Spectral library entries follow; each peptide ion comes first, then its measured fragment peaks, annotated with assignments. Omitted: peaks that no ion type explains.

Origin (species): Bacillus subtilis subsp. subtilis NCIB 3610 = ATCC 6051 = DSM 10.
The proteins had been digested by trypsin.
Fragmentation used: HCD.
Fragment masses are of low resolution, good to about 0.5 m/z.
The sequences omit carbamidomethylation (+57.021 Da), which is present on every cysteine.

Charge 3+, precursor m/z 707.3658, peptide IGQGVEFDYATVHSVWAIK
MZ: 259.12, int: 0.175, label: y4^2+ / MZ: 260.18, int: 0.453, label: y2 / MZ: 271.09, int: 0.164, label: a3 / MZ: 299.20, int: 0.356, label: b3 / MZ: 314.18, int: 0.246, label: y3-NH3 /
MZ: 331.25, int: 0.336, label: y3 / MZ: 356.23, int: 0.196, label: b4 / MZ: 427.15, int: 0.237, label: a5 / MZ: 517.17, int: 0.370, label: y4 / MZ: 556.26, int: 0.197, label: y10^2+ or a6 /
MZ: 616.34, int: 0.163, label: y5 / MZ: 638.34, int: 0.672, label: y11^2+ / MZ: 695.65, int: 0.543, label: y12^2+ / MZ: 703.34, int: 0.484, label: y6 / MZ: 769.40, int: 0.781, label: y13^2+ /
MZ: 833.79, int: 1.000, label: y14^2+ / MZ: 840.36, int: 0.722, label: y7 / MZ: 883.09, int: 0.167, label: y15^2+ / MZ: 911.92, int: 0.829, label: y16^2+ / MZ: 939.45, int: 0.283, label: y8 /
MZ: 940.48, int: 0.199, label: y8 13C / MZ: 1004.48, int: 0.530, label: y18^2+ / MZ: 1040.51, int: 0.403, label: y9 / MZ: 1111.53, int: 0.320, label: y10
Certainty: confident

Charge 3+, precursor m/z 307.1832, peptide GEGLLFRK
MZ: 225.76, int: 0.185, label: y3^2+ / MZ: 244.11, int: 0.136, label: b3 / MZ: 282.32, int: 0.401, label: y4^2+ / MZ: 286.11, int: 0.103, label: y2-NH3 / MZ: 288.36, int: 0.125, label: y7^3+ /
MZ: 303.22, int: 0.160, label: y2 / MZ: 338.71, int: 0.070, label: y5^2+ / MZ: 367.35, int: 0.143, label: y6^2+ / MZ: 433.23, int: 0.108, label: y3-NH3 / MZ: 434.20, int: 0.038, label: y3-NH3 13C /
MZ: 450.19, int: 0.882, label: y3 / MZ: 451.18, int: 0.190, label: y3 13C / MZ: 563.23, int: 1.000, label: y4 / MZ: 564.23, int: 0.334, label: y4 13C / MZ: 676.32, int: 0.025, label: y5
Certainty: confident